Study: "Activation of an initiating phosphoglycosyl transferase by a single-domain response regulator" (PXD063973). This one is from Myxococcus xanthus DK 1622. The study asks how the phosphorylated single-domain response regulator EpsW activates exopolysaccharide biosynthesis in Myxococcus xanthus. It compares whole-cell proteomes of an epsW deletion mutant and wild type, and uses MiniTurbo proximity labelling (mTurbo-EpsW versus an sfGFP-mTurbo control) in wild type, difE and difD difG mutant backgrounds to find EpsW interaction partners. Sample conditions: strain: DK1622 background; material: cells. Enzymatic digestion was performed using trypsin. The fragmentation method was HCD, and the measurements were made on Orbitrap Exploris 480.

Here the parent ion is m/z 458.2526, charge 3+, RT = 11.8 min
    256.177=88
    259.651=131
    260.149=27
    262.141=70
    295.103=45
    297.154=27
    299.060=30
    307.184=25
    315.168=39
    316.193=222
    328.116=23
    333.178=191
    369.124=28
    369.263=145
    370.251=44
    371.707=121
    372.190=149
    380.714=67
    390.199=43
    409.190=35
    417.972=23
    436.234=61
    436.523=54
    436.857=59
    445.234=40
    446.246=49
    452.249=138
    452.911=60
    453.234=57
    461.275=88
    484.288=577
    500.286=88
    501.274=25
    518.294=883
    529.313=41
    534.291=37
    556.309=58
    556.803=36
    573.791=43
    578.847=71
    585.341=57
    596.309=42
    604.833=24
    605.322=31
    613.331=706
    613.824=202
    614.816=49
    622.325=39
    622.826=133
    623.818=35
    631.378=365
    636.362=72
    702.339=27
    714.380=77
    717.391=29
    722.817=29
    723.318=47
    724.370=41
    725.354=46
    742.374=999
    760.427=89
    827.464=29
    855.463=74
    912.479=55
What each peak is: 262.141 y(2); 333.178 y(3); 461.275 y(4); 518.294 y(5); 259.651 y(5)^2; 631.378 y(6); 316.193 y(6)^2; 760.427 y(7); 380.714 y(7)^2; 445.234 y(8)^2; 256.177 b(2); 369.263 b(3); 484.288 b(4); 613.331 b(5); 742.374 b(6); 855.463 b(7); 912.479 b(8); 556.309 b(10)^2; 613.824 b(11)^2; 315.168 y(3)-18; 500.286 y(5)-18; 307.184 y(6)-18^2; 371.707 y(7)-18^2; 436.234 y(8)-18^2; 596.309 b(5)-17; 724.370 b(6)-18; 725.354 b(6)-17; 585.341 a(5); 714.380 a(6); 827.464 a(7); 452.249 parent-18^3; 372.190 int GKAD
Peptide call: RVIDEEIGKADK [99%]
Mods: none
Formula: C58H101N17O21
Monoisotopic mass: 1371.7358 Da
Mass error: +0.1 ppm
Share of listed intensity explained: 81%
Bonds covered: 10 of 11
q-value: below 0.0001
Neutral mass: 1371.736 Da